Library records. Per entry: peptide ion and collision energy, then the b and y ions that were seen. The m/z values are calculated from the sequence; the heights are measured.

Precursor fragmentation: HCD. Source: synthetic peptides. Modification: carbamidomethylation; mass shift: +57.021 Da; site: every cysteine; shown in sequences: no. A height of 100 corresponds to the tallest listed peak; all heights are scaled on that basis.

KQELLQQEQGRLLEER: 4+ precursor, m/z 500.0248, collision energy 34
629.331 / 100 = y10(2+)
499.287 / 83 = b4
500.780 / 71 = y8(2+)
565.302 / 71 = y9(2+)
304.162 / 42 = y2
693.360 / 38 = y11(2+)
612.372 / 36 = b5
175.119 / 32 = y1
436.751 / 26 = y7(2+)
386.203 / 18 = b3
433.204 / 12 = y3
546.288 / 10 = y4
257.161 / 8 = b2
740.430 / 8 = b6
659.372 / 7 = y5
749.902 / 3 = y12(2+)
306.689 / 2 = b5(2+)
370.719 / 2 = b6(2+)
434.748 / 1 = b7(2+)

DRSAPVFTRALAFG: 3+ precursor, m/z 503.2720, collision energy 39
643.354 / 100 = b12(2+)
607.836 / 77 = b11(2+)
430.204 / 55 = b4
223.108 / 47 = y2
515.775 / 46 = b9(2+)
551.294 / 40 = b10(2+)
626.326 / 26 = b6
882.483 / 18 = y8
735.415 / 13 = y7
634.367 / 11 = y6
773.394 / 9 = b7
264.132 / 8 = b5(2+)
272.135 / 6 = b2
359.167 / 5 = b3
437.725 / 3 = b8(2+)
716.888 / 3 = b13(2+)
874.442 / 3 = b8
527.257 / 2 = b5
294.145 / 1 = y3

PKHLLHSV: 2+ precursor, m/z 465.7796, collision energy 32
705.404 / 100 = y6
342.177 / 85 = y3
226.155 / 80 = b2
205.118 / 64 = y2
118.086 / 58 = y1
363.724 / 52 = b6(2+)
407.240 / 46 = b7(2+)
417.253 / 42 = y7(2+)
353.206 / 41 = y6(2+)
455.261 / 40 = y4
568.345 / 34 = y5
833.499 / 27 = y7
589.382 / 22 = b5
726.441 / 18 = b6
363.214 / 17 = b3
476.298 / 15 = b4
284.676 / 9 = y5(2+)

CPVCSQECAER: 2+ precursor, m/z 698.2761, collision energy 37
1039.393 / 100 = y8
357.159 / 76 = b3
879.362 / 60 = y7
1138.462 / 42 = y9
175.119 / 25 = y1
535.229 / 19 = y4
792.331 / 19 = y6
258.091 / 16 = b2
664.272 / 15 = y5
1235.514 / 9 = y10
1021.354 / 6 = b8
375.199 / 4 = y3
517.190 / 4 = b4

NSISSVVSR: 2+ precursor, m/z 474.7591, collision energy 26
634.352 / 100 = y6
747.436 / 34 = y7
202.082 / 21 = b2
547.320 / 18 = y5
315.166 / 17 = b3
361.219 / 9 = y3
460.288 / 6 = y4
834.468 / 4 = y8
262.151 / 3 = y2
402.198 / 3 = b4
374.222 / 2 = y7(2+)
175.119 / 1 = y1